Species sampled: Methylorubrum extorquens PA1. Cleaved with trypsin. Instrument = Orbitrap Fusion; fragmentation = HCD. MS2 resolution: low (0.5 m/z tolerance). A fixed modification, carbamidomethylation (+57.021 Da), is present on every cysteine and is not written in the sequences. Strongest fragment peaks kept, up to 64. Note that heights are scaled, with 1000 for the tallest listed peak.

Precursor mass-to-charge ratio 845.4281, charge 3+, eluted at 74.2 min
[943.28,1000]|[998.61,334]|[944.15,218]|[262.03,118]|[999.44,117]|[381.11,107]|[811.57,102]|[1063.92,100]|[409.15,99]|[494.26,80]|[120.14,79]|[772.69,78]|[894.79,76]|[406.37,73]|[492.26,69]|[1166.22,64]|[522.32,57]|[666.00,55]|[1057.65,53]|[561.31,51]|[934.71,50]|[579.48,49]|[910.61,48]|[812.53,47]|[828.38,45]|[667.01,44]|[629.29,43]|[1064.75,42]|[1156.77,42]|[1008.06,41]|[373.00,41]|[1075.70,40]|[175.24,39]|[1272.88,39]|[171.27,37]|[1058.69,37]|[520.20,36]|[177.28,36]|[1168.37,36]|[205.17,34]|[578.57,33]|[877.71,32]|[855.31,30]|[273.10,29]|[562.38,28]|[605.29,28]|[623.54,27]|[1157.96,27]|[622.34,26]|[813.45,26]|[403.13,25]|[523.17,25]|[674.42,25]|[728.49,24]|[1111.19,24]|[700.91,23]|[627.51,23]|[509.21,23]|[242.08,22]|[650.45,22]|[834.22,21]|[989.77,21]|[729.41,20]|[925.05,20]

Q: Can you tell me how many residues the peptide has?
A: It contains 23 residues.

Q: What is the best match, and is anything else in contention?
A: GFGFIQPEDGSKDVFVHISAVER (high, 99%)

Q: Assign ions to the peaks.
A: immonium F at 120.14, y1 at 175.24, b2 at 205.17, b3 at 262.03, a4 at 381.11, y3 at 403.13, b4 at 409.15, a5 at 494.26, b5 at 522.32, b5 isotope at 523.17, y5 at 561.31, b6 at 650.45, y6 at 674.42, y14^2 at 772.69, y7 at 811.57, y7 isotope at 812.53, y16^2 at 894.79, y8 at 910.61, y17^2 at 943.28, y9 at 1057.65, y9 isotope at 1058.69, y19^2 at 1063.92

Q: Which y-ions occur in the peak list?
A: y1, y3, y5, y6, y7, y8, y9, y14, y16, y17 and y19.